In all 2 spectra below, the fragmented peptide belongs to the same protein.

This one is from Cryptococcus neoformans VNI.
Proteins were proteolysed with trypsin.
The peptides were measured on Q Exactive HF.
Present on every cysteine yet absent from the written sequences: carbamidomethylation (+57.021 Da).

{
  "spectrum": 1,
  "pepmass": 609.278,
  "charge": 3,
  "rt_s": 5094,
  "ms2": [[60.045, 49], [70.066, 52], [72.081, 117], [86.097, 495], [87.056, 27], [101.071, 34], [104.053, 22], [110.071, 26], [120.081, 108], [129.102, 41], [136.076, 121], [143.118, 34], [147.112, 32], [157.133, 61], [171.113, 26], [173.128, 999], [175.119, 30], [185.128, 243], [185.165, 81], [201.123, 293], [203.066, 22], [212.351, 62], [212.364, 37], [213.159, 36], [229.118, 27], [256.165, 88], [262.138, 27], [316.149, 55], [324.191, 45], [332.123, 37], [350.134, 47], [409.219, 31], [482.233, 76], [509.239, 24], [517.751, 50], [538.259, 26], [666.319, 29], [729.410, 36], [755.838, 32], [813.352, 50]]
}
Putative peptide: SLDSFMQHDVQEFSR
ID confidence: 99%
Explained peaks:
mz,ion
60.045,a1
72.081,immonium V
86.097,immonium L/I
101.071,immonium Q
104.053,immonium M
110.071,immonium H
120.081,immonium F
173.128,a2
175.119,y1
201.123,b2
203.066,internal DS
229.118,internal LD
316.149,b3
332.123,internal DSF-18
350.134,internal DSF
409.219,y3
509.239,y8^2
538.259,y4
666.319,y5
755.838,y12^2
813.352,y13^2

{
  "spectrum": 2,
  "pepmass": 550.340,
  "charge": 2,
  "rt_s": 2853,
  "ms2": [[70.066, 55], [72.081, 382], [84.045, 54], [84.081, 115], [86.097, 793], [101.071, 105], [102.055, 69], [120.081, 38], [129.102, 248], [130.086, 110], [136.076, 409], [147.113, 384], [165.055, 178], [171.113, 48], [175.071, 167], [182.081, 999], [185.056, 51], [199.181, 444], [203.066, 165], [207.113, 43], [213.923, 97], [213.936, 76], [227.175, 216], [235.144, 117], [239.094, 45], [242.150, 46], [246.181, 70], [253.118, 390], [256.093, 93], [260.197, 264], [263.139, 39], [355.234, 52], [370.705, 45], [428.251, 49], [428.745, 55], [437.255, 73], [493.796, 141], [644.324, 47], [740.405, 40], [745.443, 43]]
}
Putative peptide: ILQDKLEIK
ID confidence: 99%
Explained peaks:
mz,ion
84.045,immonium E-18
84.081,immonium K-17
86.097,immonium L/I
101.071,immonium Q
102.055,immonium E
129.102,y1-18
130.086,y1-17
147.113,y1
199.181,a2
227.175,b2
260.197,y2
355.234,b3
428.251,y7-18^2
428.745,y7-17^2
437.255,y7^2
493.796,y8^2
745.443,y6

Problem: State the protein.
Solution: ubiquitinyl hydrolase 1 (CNAG_05650, J9W030).

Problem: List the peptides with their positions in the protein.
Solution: SLDSFMQHDVQEFSR (282-296), ILQDKLEIK (297-305).

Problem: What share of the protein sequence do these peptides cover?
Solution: Sequence coverage: 24/1116 residues, 2%.